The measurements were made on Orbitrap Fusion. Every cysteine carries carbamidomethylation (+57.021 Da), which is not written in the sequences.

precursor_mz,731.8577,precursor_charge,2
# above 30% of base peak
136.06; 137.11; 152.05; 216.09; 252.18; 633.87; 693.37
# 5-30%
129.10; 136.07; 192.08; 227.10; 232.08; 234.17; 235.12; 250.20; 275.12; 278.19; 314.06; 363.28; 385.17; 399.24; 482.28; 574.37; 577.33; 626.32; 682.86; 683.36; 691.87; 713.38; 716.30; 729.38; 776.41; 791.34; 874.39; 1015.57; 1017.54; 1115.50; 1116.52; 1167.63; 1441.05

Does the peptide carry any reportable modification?
Yes - a heavy SILAC label on K2, phosphorylation on T5, phosphorylation on T8 and a heavy SILAC label on K11.

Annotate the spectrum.
y_1-H2O+ at 137.11, y_2-H2O+ at 234.17, b_2+ at 250.20, y_2+ at 252.18, b_3+ at 363.28, y_3+ at 399.24, y_4-H3PO4+ at 482.28, b_5-H3PO4+ at 574.37, y_10-H3PO4++ at 626.32, precursor-H3PO4++ at 682.86, precursor-H3PO4++ iso1 at 683.36, y_6-H3PO4+ at 693.37, y_6+ at 791.34, y_7-H3PO4+ at 874.39, y_9-H3PO4+ at 1115.50, y_9-H3PO4+ iso1 at 1116.52

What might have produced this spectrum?
IK[+8.0142]LQT[+79.9663]PNT[+79.9663]FPK[+8.0142] (0.99)

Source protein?
Nucleolar and coiled-body phosphoprotein 1 (NOLC1, Q14978), residues 603 to 613.

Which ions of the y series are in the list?
y2, y3 and y6.